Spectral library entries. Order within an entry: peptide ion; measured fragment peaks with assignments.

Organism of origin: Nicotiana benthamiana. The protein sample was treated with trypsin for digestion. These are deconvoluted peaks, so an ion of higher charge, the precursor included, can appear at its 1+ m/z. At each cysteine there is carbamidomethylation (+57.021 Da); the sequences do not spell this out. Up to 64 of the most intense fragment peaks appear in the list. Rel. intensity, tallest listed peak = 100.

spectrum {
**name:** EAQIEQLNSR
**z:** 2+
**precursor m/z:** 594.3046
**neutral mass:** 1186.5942
| m/z | norm. int. | ion |
| ----- | ----- | ----- |
| 101.0708 | 34.25 | immonium Q |
| 102.0548 | 4.39 | a1 |
| 129.0657 | 7.59 |  |
| 129.1021 | 3.72 |  |
| 136.0756 | 3.14 |  |
| 143.1178 | 1.89 |  |
| 147.1127 | 3.84 |  |
| 155.0814 | 6.57 |  |
| 173.0919 | 10.52 | a2 |
| 173.1282 | 2.82 |  |
| 175.1188 | 7.25 | y1 |
| 183.0762 | 13.32 | b2-H2O |
| 184.1076 | 2.35 |  |
| 187.1438 | 2.82 |  |
| 197.1283 | 11.23 |  |
| 200.1027 | 10.63 | internal-AQ |
| 201.0868 | 5.13 | b2 |
| 201.1233 | 1.78 |  |
| 212.1028 | 3.08 |  |
| 214.1549 | 4.44 | internal-QI-CO |
| 218.1131 | 1.86 |  |
| 225.1233 | 2.38 | internal-IE-H2O |
| 240.0975 | 2.16 | internal-EQ-H2O |
| 242.1498 | 2.74 | internal-QI |
| 243.1335 | 3.51 | internal-IE |
| 258.1084 | 1.91 | internal-EQ |
| 262.1510 | 7.34 | y2 |
| 269.1243 | 6.46 |  |
| 283.1397 | 4.15 |  |
| 285.0084 | 1.83 |  |
| 311.1349 | 52.93 | b3-H2O |
| 317.1132 | 1.72 |  |
| 329.1453 | 24.85 | b3 |
| 354.1663 | 2.39 |  |
| 355.0702 | 4.02 |  |
| 356.0702 | 6.69 |  |
| 359.1680 | 2.85 | y3-NH3 |
| 371.1922 | 3.96 | internal-QIE |
| 376.1935 | 18.07 | y3 |
| 379.1976 | 6.73 |  |
| 396.2242 | 6.21 |  |
| 424.2191 | 6.82 | b4-H2O |
| 442.2286 | 1.90 | b4 |
| 489.2777 | 22.27 | y4 |
| 494.2624 | 1.97 | y8^2+ |
| 550.2980 | 4.91 |  |
| 553.2622 | 3.02 | b5-H2O |
| 558.2922 | 2.52 |  |
| 576.3068 | 10.41 |  |
| 600.3108 | 5.86 | y5-NH3 |
| 617.3361 | 42.46 | y5 |
| 711.3364 | 3.45 |  |
| 728.3683 | 7.93 | y6-H2O |
| 729.3545 | 7.79 | y6-NH3 |
| 746.3782 | 100.00 | y6 |
| 816.4203 | 1.79 |  |
| 820.4057 | 6.23 |  |
| 842.4359 | 3.53 | y7-NH3 |
| 859.4620 | 63.53 | y7 |
| 969.5103 | 29.25 | y8-H2O |
| 970.4922 | 6.12 | y8-NH3 |
| 976.4940 | 3.31 |  |
| 987.5223 | 15.09 | y8 |
| 1169.5983 | 2.81 |  |
}
Est. probability: 0.99

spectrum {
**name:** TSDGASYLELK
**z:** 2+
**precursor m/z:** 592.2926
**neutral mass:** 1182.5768
| m/z | norm. int. | ion |
| ----- | ----- | ----- |
| 101.0708 | 3.27 |  |
| 102.0549 | 3.00 | immonium E |
| 110.0712 | 4.50 |  |
| 116.0706 | 2.89 |  |
| 120.0807 | 4.25 |  |
| 129.1022 | 8.45 | y1-H2O |
| 130.0862 | 3.37 | y1-NH3 |
| 136.0756 | 3.88 | immonium Y |
| 147.1127 | 10.51 | y1 |
| 155.1178 | 2.54 |  |
| 159.1127 | 11.13 |  |
| 161.0920 | 13.21 | a2 |
| 166.0862 | 24.61 |  |
| 170.0923 | 4.82 |  |
| 171.0764 | 2.44 | b2-H2O |
| 175.1189 | 7.13 |  |
| 180.0767 | 2.66 |  |
| 183.1127 | 3.79 |  |
| 187.1075 | 5.70 |  |
| 189.0870 | 7.39 | b2 |
| 198.0872 | 13.12 |  |
| 199.1804 | 2.62 |  |
| 201.1235 | 2.57 |  |
| 215.1391 | 2.92 |  |
| 230.0847 | 2.80 |  |
| 246.1812 | 4.52 |  |
| 247.1108 | 3.89 |  |
| 251.1499 | 2.82 |  |
| 260.1967 | 4.03 | y2 |
| 279.1453 | 3.59 |  |
| 286.1036 | 2.49 | b3-H2O |
| 297.1555 | 3.69 |  |
| 322.1876 | 2.28 |  |
| 416.2858 | 3.74 |  |
| 426.1988 | 4.16 |  |
| 459.2677 | 3.52 |  |
| 502.3231 | 2.23 | y4 |
| 563.3563 | 3.56 |  |
| 572.3506 | 10.33 |  |
| 612.2618 | 4.24 |  |
| 621.3383 | 3.09 |  |
| 665.3864 | 2.86 | y5 |
| 687.3777 | 9.51 |  |
| 692.3726 | 15.71 |  |
| 701.3952 | 4.07 |  |
| 752.4185 | 9.35 | y6 |
| 758.4144 | 13.66 |  |
| 821.4390 | 4.26 |  |
| 823.4529 | 4.29 | y7 |
| 869.4440 | 2.32 |  |
| 873.4454 | 4.91 |  |
| 878.4773 | 2.91 |  |
| 880.4772 | 10.86 | y8 |
| 887.4576 | 13.31 |  |
| 932.4942 | 3.81 |  |
| 936.4677 | 28.30 |  |
| 986.5265 | 13.05 |  |
| 995.5042 | 18.87 | y9 |
| 1019.5050 | 11.63 |  |
| 1082.5330 | 2.77 | y10 |
| 1083.5042 | 11.15 |  |
| 1118.5715 | 10.31 |  |
| 1165.5919 | 12.08 |  |
| 1183.6055 | 100.00 |  |
}
Est. probability: 0.90

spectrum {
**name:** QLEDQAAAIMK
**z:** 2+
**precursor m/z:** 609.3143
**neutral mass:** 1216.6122
| m/z | norm. int. | ion |
| ----- | ----- | ----- |
| 101.0708 | 2.70 | a1 |
| 102.0549 | 5.14 | immonium E |
| 110.0712 | 2.14 |  |
| 120.0807 | 21.40 |  |
| 129.1021 | 6.30 | y1-H2O |
| 130.0861 | 3.21 | y1-NH3 |
| 145.0969 | 2.05 |  |
| 147.1127 | 9.65 | y1 |
| 171.1127 | 2.48 |  |
| 175.1190 | 3.79 |  |
| 191.1177 | 2.92 |  |
| 197.1284 | 9.03 |  |
| 201.1232 | 4.59 |  |
| 214.1548 | 9.91 | a2 |
| 219.1129 | 7.42 |  |
| 224.1391 | 2.66 | b2-H2O |
| 225.1231 | 4.35 | b2-NH3 |
| 229.1182 | 12.51 |  |
| 242.1498 | 3.52 | b2 |
| 257.1130 | 2.34 |  |
| 263.1025 | 2.68 |  |
| 278.1532 | 8.40 | y2 |
| 290.1498 | 4.95 |  |
| 300.1548 | 4.67 |  |
| 334.1396 | 11.09 |  |
| 351.1824 | 10.34 |  |
| 354.1646 | 2.50 | b3-NH3 |
| 356.1957 | 2.26 |  |
| 371.1932 | 4.89 | b3 |
| 376.1861 | 10.42 |  |
| 391.2369 | 3.02 | y3 |
| 401.2177 | 2.30 |  |
| 402.2024 | 2.26 |  |
| 404.2245 | 3.75 |  |
| 405.1763 | 10.86 |  |
| 419.2288 | 2.33 |  |
| 447.2239 | 6.41 |  |
| 462.2749 | 4.99 | y4 |
| 473.2401 | 2.90 |  |
| 490.2649 | 3.69 |  |
| 518.2607 | 4.53 |  |
| 533.3104 | 6.77 | y5 |
| 559.2861 | 6.67 |  |
| 604.3513 | 8.02 | y6 |
| 614.4230 | 3.34 |  |
| 668.2881 | 2.27 | b6-NH3 |
| 701.3564 | 100.00 |  |
| 715.3785 | 2.11 | y7-NH3 |
| 732.4059 | 5.96 | y7 |
| 772.3939 | 37.55 |  |
| 809.3778 | 3.25 | b8-H2O |
| 843.4312 | 19.21 |  |
| 847.4318 | 14.32 | y8 |
| 878.4633 | 3.06 |  |
| 922.4587 | 3.96 | b9-H2O |
| 976.4749 | 14.89 | y9 |
| 990.4986 | 12.11 |  |
| 1032.5588 | 5.80 |  |
| 1044.5875 | 3.45 |  |
| 1066.5430 | 3.01 |  |
| 1105.5287 | 5.02 |  |
| 1181.5966 | 2.12 |  |
| 1199.6096 | 63.13 |  |
| 1217.6805 | 22.35 |  |
}
Est. probability: 0.99

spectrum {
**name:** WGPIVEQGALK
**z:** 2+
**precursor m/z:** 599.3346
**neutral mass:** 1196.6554
| m/z | norm. int. | ion |
| ----- | ----- | ----- |
| 120.0806 | 7.19 |  |
| 127.0864 | 2.57 |  |
| 129.1022 | 7.01 | y1-H2O |
| 130.0650 | 11.29 |  |
| 130.0860 | 3.40 | y1-NH3 |
| 132.0807 | 5.45 |  |
| 136.0755 | 6.09 |  |
| 143.1178 | 4.34 |  |
| 147.1127 | 9.61 | y1 |
| 155.0813 | 4.97 |  |
| 159.0915 | 38.89 | immonium W |
| 170.0599 | 18.82 |  |
| 171.1127 | 3.21 |  |
| 175.1189 | 6.10 |  |
| 183.1490 | 25.37 |  |
| 185.1647 | 5.16 |  |
| 199.0863 | 3.58 |  |
| 211.1440 | 13.45 |  |
| 213.0508 | 2.01 |  |
| 213.1596 | 2.51 |  |
| 216.0978 | 2.14 |  |
| 227.0813 | 12.12 |  |
| 230.0768 | 5.54 |  |
| 233.1285 | 6.19 |  |
| 244.1079 | 7.50 | b2 |
| 260.1966 | 3.80 | y2 |
| 261.1235 | 4.76 |  |
| 268.1652 | 3.92 | internal-GPI |
| 321.6820 | 2.37 |  |
| 324.1341 | 4.53 |  |
| 338.1826 | 2.09 |  |
| 341.1611 | 3.06 | b3 |
| 388.2555 | 6.47 | y4 |
| 409.2235 | 2.04 |  |
| 425.2137 | 14.69 |  |
| 426.2506 | 4.41 |  |
| 437.2167 | 2.94 |  |
| 500.2461 | 13.09 |  |
| 516.3141 | 7.37 | y5 |
| 524.2820 | 22.55 |  |
| 613.3293 | 6.96 |  |
| 627.3473 | 2.55 | y6-H2O |
| 645.3558 | 24.65 | y6 |
| 670.3512 | 49.88 |  |
| 687.3448 | 25.17 |  |
| 695.3710 | 2.53 |  |
| 744.4240 | 62.50 | y7 |
| 755.4404 | 14.62 |  |
| 783.4352 | 14.60 |  |
| 784.3963 | 86.87 |  |
| 856.4199 | 2.25 |  |
| 857.5081 | 21.98 | y8 |
| 864.3900 | 3.11 |  |
| 897.4777 | 7.81 |  |
| 899.4246 | 7.10 |  |
| 940.5214 | 1.95 |  |
| 954.5615 | 100.00 | y9 |
| 995.4725 | 4.91 |  |
| 1011.5832 | 44.48 | y10 |
| 1012.5011 | 11.24 |  |
| 1013.4830 | 8.92 |  |
| 1152.6447 | 2.43 |  |
| 1180.6350 | 23.47 |  |
| 1197.6508 | 5.73 |  |
}
Est. probability: 0.99